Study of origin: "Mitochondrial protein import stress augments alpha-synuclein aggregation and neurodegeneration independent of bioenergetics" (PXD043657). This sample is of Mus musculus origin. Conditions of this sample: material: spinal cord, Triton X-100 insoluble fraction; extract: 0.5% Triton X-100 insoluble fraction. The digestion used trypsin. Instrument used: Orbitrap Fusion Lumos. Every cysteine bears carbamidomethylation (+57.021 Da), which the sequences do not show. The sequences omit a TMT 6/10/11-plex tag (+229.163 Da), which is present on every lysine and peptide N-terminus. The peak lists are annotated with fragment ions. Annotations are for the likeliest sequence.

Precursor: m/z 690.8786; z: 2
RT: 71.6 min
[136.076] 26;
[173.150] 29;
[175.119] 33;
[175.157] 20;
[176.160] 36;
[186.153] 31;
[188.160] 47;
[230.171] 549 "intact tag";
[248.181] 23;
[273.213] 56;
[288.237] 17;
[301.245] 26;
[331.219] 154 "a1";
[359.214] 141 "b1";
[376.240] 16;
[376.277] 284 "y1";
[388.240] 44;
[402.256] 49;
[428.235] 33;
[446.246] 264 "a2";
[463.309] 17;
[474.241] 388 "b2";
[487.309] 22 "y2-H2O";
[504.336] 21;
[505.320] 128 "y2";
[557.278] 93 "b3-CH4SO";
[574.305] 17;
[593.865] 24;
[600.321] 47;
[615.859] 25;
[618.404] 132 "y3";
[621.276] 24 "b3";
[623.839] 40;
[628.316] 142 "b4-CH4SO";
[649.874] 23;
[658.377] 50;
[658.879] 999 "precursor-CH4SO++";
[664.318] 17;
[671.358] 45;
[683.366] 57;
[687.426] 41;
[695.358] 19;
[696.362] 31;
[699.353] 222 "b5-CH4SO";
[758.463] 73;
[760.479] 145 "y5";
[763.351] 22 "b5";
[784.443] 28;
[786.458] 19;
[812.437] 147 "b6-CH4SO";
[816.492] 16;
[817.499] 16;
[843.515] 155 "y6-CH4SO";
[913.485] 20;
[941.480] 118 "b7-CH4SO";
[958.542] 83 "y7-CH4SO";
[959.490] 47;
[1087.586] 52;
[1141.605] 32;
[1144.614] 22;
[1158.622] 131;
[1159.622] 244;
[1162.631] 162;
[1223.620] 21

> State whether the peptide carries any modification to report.
Yes. To be listed: oxidation on M3.

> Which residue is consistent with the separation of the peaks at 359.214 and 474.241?
With a residue mass of 115.027, aspartate (D) matches the gap of 115.027.

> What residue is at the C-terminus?
It is lysine (K).

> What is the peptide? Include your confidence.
{"EDM(+15.99)AALEK": "very high, 99%"}